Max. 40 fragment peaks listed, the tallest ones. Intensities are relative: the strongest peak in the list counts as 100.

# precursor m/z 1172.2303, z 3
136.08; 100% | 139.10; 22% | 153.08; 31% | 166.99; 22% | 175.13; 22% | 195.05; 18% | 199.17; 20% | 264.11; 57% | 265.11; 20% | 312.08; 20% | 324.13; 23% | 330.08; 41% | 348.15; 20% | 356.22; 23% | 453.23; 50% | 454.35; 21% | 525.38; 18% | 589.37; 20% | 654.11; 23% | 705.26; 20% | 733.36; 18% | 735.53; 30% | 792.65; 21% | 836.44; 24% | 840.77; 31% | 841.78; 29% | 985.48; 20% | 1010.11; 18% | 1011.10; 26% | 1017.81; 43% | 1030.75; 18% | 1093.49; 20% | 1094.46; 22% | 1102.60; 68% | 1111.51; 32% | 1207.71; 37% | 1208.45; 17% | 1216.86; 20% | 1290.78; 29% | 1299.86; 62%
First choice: not identified
Measured neutral mass: 3513.669 Da

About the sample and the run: Sample from Mus musculus. Data acquired on Orbitrap Fusion Lumos. Fragment m/z values are accurate only to about 0.5.